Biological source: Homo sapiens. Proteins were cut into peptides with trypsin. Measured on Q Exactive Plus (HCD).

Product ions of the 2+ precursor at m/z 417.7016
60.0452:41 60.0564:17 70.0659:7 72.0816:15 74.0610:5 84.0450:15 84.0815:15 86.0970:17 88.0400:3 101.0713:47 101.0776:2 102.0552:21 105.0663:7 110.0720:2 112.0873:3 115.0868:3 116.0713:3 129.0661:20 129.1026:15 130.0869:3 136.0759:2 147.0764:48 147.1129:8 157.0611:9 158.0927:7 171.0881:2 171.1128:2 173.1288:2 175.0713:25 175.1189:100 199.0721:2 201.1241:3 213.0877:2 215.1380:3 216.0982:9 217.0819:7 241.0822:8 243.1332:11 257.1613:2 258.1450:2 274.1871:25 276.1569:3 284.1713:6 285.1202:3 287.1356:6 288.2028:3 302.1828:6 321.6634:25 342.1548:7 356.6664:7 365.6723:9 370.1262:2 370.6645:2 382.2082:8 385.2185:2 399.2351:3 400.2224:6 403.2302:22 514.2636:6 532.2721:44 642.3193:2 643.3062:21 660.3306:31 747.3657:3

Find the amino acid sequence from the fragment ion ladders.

Converting the precursor at m/z 417.7016 (2+) to neutral mass gives 833.389 Da.

Reading from the C-terminal end, the y series starts at water plus a proton (19.018):
y1 175.1189: +156.1011 = R
y2 274.1871: +99.0682 = V
y3 403.2302: +129.0431 = E
y4 532.2721: +129.0419 = E
y5 660.3306: +128.0585 = Q
y6 747.3657: +87.0351 = S
Subtracting the last y ion from MH+: 87.03 = S

The peptide assignment is SSQEEVR, for which the calculated mass is 833.388 Da.

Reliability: very strong, 99%
Ion assignments: 175.1189 y1; 274.1871 y2; 403.2302 y3; 532.2721 y4; 660.3306 y5; 747.3657 y6; 175.0713 b2; 158.0927 y1-NH3; 257.1613 y2-NH3; 385.2185 y3-H2O; 514.2636 y4-H2O; 642.3193 y5-H2O; 643.3062 y5-NH3; 321.6634 y5-H2O^2+; 365.6723 y6-NH3^2+; 157.0611 b2-H2O; 285.1202 b3-H2O; 60.0452 a1; 147.0764 a2; 216.0982 int. SQ; 72.0816 immonium V; 84.0450 immonium E-H2O; 101.0713 immonium Q; 102.0552 immonium E; 112.0873 immonium R-NH3